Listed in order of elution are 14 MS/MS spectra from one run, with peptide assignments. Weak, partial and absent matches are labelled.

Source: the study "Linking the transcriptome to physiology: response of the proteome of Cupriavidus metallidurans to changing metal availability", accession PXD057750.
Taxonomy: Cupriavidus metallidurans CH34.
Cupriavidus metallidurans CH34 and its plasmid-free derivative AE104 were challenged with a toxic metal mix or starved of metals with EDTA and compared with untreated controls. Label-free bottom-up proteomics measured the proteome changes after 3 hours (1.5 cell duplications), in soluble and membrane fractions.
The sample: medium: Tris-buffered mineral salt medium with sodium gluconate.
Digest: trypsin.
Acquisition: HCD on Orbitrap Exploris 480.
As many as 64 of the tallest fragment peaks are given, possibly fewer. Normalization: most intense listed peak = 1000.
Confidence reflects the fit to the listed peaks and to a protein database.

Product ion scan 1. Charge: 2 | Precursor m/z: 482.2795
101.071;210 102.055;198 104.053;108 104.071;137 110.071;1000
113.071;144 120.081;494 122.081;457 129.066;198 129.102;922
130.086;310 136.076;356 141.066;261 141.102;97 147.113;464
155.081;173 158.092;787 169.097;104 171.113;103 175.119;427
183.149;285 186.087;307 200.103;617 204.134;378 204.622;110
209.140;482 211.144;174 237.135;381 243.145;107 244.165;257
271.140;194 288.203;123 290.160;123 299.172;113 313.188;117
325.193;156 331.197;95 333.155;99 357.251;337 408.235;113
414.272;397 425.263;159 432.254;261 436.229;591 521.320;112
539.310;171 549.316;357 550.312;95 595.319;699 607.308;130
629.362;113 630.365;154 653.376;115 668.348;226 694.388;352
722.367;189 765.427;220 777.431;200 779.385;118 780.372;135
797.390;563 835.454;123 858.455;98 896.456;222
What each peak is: y1 147.11 | y3 357.25 | y6 722.37 | y7 835.45 | b5 607.31 | y1-H2O 129.10 | y1-NH3 130.09 | imm Y 136.08
First choice: KLSYDPIK
Confidence in the match: 0.70

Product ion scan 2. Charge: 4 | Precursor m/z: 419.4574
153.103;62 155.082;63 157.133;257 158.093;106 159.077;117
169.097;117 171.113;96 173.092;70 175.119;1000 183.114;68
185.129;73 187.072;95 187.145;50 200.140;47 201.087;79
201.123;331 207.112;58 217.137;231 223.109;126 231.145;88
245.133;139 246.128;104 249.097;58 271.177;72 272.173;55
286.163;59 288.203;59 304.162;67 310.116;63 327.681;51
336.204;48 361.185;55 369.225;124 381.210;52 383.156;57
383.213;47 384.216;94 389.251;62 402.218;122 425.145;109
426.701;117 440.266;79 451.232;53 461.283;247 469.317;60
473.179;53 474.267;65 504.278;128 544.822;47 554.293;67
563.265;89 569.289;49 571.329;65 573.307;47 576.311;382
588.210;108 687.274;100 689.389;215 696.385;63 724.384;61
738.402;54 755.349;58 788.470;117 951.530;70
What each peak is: y1 175.12 | y4 461.28 | y4²⁺ 231.15 | y5 576.31 | y6 689.39 | y7 788.47 | y8 951.53 | b2 187.07 | y1-NH3 158.09 | a2 159.08 | internal GDH 310.12 | internal DGDH 425.15 | internal GDHY 473.18
First choice: ADLDGDHYVIN(deam)GTKR
Confidence in the match: 0.99
Modified residues: deamidation on N11; Precursor mass error: -0.2 ppm

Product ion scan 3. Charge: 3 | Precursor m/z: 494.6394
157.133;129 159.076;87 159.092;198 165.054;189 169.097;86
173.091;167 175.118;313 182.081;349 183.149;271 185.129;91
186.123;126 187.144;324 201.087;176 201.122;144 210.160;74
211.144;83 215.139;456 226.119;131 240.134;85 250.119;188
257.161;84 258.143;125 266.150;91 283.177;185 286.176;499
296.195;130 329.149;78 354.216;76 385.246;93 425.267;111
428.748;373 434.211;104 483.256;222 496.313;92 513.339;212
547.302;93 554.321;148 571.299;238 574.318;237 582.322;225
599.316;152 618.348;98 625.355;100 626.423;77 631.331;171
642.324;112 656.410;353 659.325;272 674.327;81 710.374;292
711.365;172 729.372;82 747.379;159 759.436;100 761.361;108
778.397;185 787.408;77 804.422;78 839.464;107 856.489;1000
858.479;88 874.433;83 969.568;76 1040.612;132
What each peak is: y5 574.32 | y6 759.44 | y7 856.49 | y7²⁺ 428.75 | y8 969.57 | y9 1040.61 | b5 513.34 | b6 626.42 | y2-H2O 257.16 | y2-NH3 258.14 | y7-NH3 839.46 | b2-H2O 210.16 | b2-NH3 211.14 | b5-NH3 496.31 | internal TLA 286.18 | internal PK(cam)A 354.22 | internal VTLA 385.25 | internal PK(cam)AE 483.26 | internal PK(cam)AEV 582.32
First choice: KVTLAIPK(cam)AEVQK
Confidence in the match: 0.40

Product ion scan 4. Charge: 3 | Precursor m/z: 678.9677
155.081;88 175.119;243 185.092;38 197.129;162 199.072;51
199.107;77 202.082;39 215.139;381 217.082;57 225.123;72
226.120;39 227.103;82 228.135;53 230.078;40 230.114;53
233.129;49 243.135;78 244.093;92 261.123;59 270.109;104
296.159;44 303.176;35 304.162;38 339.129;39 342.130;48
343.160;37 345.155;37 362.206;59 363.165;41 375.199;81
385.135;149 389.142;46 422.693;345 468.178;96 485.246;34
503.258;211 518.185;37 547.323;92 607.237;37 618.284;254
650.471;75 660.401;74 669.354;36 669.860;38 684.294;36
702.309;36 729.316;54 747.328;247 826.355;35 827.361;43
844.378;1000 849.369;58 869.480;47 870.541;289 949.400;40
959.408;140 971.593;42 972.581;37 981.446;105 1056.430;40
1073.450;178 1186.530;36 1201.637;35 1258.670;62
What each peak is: y1 175.12 | y2 304.16 | y3 375.20 | y4 503.26 | y5 618.28 | y6 747.33 | y7 844.38 | y7²⁺ 422.69 | y8 959.41 | y9 1073.45 | y10 1186.53 | b2 243.14 | b8 849.37 | y4-H2O 485.25 | y6-H2O 729.32 | y7-NH3 827.36 | y9-NH3 1056.43 | b2-H2O 225.12 | b3-H2O 296.16 | b7-H2O 702.31 | a2 215.14 | internal SE-H2O 199.07 | internal PE-CO 199.11 | internal ND-CO 202.08 | internal SE 217.08 | internal PE 227.10 | internal LN 228.14 | internal ND 230.08 | internal DQ 244.09 | internal DPE 342.13 | internal LND 343.16
First choice: EIAN(deam)GFSELNDPEDQAER
Confidence in the match: 0.95
Modified residues: deamidation on N4; Precursor mass error: -0.1 ppm

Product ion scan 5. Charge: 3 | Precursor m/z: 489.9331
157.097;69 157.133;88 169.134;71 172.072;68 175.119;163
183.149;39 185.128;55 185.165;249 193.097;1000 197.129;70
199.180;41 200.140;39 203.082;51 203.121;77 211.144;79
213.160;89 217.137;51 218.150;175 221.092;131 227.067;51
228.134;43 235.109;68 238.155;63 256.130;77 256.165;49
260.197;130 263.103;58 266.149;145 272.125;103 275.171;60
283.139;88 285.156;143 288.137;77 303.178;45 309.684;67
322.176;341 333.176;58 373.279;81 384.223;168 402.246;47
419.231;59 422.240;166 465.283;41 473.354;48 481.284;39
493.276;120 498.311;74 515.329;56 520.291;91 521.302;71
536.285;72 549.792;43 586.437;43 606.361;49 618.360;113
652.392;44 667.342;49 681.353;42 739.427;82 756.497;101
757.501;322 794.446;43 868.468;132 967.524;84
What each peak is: y2 218.15 | y3 275.17 | y4 422.24 | y5 521.30 | y6 618.36 | y6²⁺ 309.68 | b3 283.14 | b5 493.28 | b6 606.36 | y2-H2O 200.14 | y10-NH3²⁺ 536.29 | a5 465.28
First choice: N(-nh3)GKPLLEDPVFGAK
Confidence in the match: 0.25

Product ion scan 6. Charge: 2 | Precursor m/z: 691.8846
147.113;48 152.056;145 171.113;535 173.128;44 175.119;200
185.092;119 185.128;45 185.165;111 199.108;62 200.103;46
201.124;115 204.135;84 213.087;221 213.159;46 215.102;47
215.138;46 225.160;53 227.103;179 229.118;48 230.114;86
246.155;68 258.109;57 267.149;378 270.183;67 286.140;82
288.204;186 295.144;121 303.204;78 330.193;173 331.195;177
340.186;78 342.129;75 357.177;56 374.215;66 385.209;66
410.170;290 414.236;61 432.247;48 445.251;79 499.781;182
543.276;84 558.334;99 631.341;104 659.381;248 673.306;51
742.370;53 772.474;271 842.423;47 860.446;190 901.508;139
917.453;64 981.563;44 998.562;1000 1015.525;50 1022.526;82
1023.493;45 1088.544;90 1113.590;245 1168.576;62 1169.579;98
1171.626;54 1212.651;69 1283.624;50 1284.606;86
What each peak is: y1 175.12 | y2 246.16 | y3 374.22 | y4 445.25 | y5 558.33 | y6 659.38 | y6²⁺ 330.19 | y7 772.47 | y8 901.51 | y9 998.56 | y9²⁺ 499.78 | y10 1113.59 | y11 1212.65 | b2 171.11 | b3 270.18 | b4 385.21 | internal DP-CO 185.09 | internal LA 185.13 | internal PE-CO 199.11 | internal AQ 200.10 | internal DP 213.09 | internal VD 215.10 | internal LT 215.14 | internal PE 227.10 | internal AVD 286.14 | internal PEL 340.19 | internal DPE 342.13 | internal TLAQ 414.24
First choice: VAVDPELTLAQAR
Confidence in the match: 0.99
Modified residues: none; Precursor mass error: -1.4 ppm

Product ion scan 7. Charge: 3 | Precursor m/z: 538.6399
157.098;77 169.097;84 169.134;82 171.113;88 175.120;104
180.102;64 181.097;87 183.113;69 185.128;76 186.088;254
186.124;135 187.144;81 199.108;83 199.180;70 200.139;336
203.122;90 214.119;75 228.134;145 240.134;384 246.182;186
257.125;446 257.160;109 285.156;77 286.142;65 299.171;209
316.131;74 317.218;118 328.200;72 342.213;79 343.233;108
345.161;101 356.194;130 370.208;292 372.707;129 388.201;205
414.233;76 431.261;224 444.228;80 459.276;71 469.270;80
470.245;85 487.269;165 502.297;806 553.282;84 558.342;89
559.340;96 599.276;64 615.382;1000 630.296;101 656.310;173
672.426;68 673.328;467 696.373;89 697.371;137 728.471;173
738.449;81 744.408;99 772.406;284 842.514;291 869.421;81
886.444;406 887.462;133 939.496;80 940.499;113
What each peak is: y2 246.18 | y3 317.22 | y4 431.26 | y5 502.30 | y6 615.38 | y7 728.47 | y8 842.51 | b2 257.16 | b3 388.20 | b4 487.27 | b6 673.33 | b7 772.41 | b8 886.44 | y4-NH3 414.23 | b2-NH3 240.13 | b3-NH3²⁺ 186.09 | b4-NH3 470.25 | b6-NH3 656.31 | b8-NH3 869.42 | a4 459.28 | a7 744.41 | internal GV 157.10 | internal AV 171.11 | internal LA 185.13 | internal VN-CO 186.12 | internal NI-CO 200.14 | internal VN 214.12 | internal NI 228.13 | internal ANA 257.13 | internal NAV 285.16 | internal VEG 286.14 | internal LAN 299.17 | internal ANAV 356.19 | internal LANA 370.21
First choice: (cam)-AKMVEGVNILANAVK
Confidence in the match: 0.40
Other contenders: AK(cam)MVEGVNILANAVK, probability 0.30

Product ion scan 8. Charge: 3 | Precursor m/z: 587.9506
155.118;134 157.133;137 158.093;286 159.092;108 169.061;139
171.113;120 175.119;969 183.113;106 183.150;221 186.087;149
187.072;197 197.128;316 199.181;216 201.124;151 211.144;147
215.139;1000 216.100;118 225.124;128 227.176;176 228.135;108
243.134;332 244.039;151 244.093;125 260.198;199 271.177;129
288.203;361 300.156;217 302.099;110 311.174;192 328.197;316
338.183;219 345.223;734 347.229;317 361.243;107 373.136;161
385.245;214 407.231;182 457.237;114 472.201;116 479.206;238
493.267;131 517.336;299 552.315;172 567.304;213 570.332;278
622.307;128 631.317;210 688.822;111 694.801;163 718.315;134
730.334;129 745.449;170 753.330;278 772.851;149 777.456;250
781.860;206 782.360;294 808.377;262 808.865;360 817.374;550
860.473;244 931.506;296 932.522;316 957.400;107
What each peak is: no assignments
First choice: none found

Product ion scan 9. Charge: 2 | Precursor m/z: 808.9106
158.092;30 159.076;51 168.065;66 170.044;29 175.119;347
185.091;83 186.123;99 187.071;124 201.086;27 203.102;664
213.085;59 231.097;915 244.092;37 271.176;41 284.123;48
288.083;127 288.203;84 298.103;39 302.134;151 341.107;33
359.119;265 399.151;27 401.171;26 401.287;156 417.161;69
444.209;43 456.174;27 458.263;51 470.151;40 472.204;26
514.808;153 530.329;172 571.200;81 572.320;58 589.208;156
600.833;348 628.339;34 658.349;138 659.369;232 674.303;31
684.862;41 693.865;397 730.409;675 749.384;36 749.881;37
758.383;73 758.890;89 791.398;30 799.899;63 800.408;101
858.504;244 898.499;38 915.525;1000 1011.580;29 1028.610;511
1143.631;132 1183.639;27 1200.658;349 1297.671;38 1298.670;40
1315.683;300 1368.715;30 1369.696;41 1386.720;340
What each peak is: y1 175.12 | y2 288.20 | y3 401.29 | y4 530.33 | y5 659.37 | y6 730.41 | y7 858.50 | y8 915.53 | y8²⁺ 458.26 | y9 1028.61 | y9²⁺ 514.81 | y10 1143.63 | y10²⁺ 572.32 | y11 1200.66 | y11²⁺ 600.83 | y12 1315.68 | y12²⁺ 658.35 | y13 1386.72 | y13²⁺ 693.87 | y14²⁺ 758.38 | b2 231.10 | b3 302.13 | b4 417.16 | b6 589.21 | b9²⁺ 444.21 | y1-NH3 158.09 | y2-NH3 271.18 | y8-NH3 898.50 | y9-NH3 1011.58 | y11-NH3 1183.64 | y12-H2O 1297.67 | y13-H2O 1368.72 | y13-NH3 1369.70 | y13-H2O²⁺ 684.86 | y14-H2O²⁺ 749.38 | b2-H2O 213.09 | b3-H2O 284.12 | b4-H2O 399.15 | b5-H2O 456.17 | b6-H2O 571.20 | a2 203.10 | precursor-H2O²⁺ 799.90 | internal AD-CO 159.08 | internal GK 186.12 | internal AD 187.07 | internal EA 201.09 | internal ADG 244.09 | internal DGD 288.08 | internal ADGD 359.12 | y14-H2O²⁺ M+1 749.88 | y14²⁺ M+1 758.89 | precursor-H2O²⁺ M+1 800.41 | y12-H2O M+1 1298.67
First choice: TEADGDLGKAEELLR
Confidence in the match: 0.99
Modified residues: none; Precursor mass error: +0.8 ppm

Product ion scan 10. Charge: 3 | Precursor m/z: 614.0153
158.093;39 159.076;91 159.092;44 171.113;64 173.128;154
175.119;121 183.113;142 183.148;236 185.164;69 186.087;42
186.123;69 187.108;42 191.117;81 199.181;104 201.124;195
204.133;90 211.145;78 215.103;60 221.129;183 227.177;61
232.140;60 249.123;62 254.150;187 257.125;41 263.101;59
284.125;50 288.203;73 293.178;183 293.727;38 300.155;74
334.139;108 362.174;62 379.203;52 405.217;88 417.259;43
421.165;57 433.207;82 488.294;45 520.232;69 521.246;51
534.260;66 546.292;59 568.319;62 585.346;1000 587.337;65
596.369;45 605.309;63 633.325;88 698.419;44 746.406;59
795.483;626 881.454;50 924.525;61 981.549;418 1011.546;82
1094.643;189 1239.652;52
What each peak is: y1 175.12 | y2 232.14 | y3 417.26 | y4 488.29 | y5 585.35 | y5²⁺ 293.18 | y7 795.48 | y8 924.53 | y9 981.55 | y10 1094.64 | b2 201.12 | b5 534.26 | b6 633.33 | b7 746.41 | y1-NH3 158.09 | y5-NH3 568.32 | b2-H2O 183.11 | b3-H2O 254.15 | a2 173.13 | internal SA 159.08 | internal LG 171.11 | internal PI-CO 183.15 | internal DV-CO 187.11 | internal IL-CO 199.18 | internal PI 211.15 | internal DV 215.10 | internal IL 227.18 | internal FD 263.10 | internal GEP 284.13 | internal LGE 300.16 | internal AFD 334.14 | internal FDV 362.17 | internal AFDV 433.21
First choice: LSAFDVILGEPIPAK(cam)GR
Confidence in the match: 0.90
Modified residues: carbamidomethylation on K15; Precursor mass error: -0.7 ppm

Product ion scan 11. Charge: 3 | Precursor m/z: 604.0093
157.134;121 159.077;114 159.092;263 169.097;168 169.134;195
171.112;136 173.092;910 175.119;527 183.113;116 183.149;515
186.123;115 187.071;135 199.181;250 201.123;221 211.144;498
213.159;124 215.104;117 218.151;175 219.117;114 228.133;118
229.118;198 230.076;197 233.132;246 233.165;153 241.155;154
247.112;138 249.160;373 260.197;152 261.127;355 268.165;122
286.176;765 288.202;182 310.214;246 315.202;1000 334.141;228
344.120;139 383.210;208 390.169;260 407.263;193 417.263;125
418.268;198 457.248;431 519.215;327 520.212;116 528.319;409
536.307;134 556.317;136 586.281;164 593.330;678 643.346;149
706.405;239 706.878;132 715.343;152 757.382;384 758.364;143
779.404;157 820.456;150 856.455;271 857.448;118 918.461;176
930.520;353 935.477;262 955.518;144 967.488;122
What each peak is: y2 218.15 | y3 315.20 | y5 528.32 | y6 643.35 | y7 757.38 | y8 856.46 | y9 955.52 | b2 173.09 | b3 286.18 | y2-NH3 201.12 | b3-H2O 268.17 | internal PLV 310.21 | internal NN(deam)N 344.12 | internal PLVM(ox) 457.25 | internal PLVM(ox)V 556.32
First choice: TALIPLVM(ox)VVNN(deam)NVPAK
Confidence in the match: 0.90
Other contenders: TALIPLVM(ox)VVNNN(deam)VPAK, probability 0.05
Modified residues: oxidation on M8 and deamidation on N12; Precursor mass error: -0.5 ppm

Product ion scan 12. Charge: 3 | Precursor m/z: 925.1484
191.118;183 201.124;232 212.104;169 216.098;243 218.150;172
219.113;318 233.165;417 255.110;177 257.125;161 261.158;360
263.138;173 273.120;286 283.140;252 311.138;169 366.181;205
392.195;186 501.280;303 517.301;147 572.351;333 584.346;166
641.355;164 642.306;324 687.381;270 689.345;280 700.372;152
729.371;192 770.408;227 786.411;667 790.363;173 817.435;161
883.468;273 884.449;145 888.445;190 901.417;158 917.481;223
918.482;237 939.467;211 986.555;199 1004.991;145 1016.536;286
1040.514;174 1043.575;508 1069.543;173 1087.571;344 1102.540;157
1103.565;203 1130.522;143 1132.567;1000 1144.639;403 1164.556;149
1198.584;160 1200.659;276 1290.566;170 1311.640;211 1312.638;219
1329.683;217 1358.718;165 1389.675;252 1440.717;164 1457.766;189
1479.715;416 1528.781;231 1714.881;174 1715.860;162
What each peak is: y5 572.35 | y6 687.38 | y9 986.56 | y10 1043.58 | y11 1144.64 | y13 1358.72 | y23²⁺ 1329.68 | b5 641.36 | b7 883.47 | b8 1069.54 | a2 201.12
First choice: DLNK(cam)LNQWQFADVTGSLVDQLGVR
Confidence in the match: 0.30
Other contenders: (cam)-DLNKLNQWQFADVTGSLVDQLGVR, probability 0.10

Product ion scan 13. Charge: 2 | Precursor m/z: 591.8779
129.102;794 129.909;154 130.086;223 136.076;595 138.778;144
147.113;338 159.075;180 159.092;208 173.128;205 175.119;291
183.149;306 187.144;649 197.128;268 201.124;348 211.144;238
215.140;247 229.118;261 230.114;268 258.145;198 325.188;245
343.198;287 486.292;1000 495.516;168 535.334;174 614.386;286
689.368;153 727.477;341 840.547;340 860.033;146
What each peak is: y1 147.11 | y4 486.29 | y5 614.39 | y6 727.48 | y7 840.55 | y9²⁺ 535.33 | b2 215.14 | b3 343.20 | y1-H2O 129.10 | y1-NH3 130.09 | y2-H2O 258.15 | b2-H2O 197.13 | b3-H2O 325.19 | a2 187.14 | internal PL-CO 183.15 | internal PL 211.14 | internal TQ 230.11
First choice: LTQLLKPLEK
Confidence in the match: 0.99
Modified residues: none; Precursor mass error: +2.4 ppm

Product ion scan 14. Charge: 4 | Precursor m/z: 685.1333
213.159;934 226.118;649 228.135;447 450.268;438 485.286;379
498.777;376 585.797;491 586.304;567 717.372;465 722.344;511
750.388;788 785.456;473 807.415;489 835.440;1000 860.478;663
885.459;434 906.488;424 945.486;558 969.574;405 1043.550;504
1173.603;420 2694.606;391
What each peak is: y6 722.34 | y8 906.49 | y9 1043.55 | y10²⁺ 586.30 | y14²⁺ 750.39 | y16²⁺ 835.44 | b2 213.16 | b7 785.46 | b9 969.57 | internal PQ 226.12 | internal AVG 228.14
First choice: IVAPQLYIAVGISGAIQHLAGMK(cam)DSK
Confidence in the match: 0.35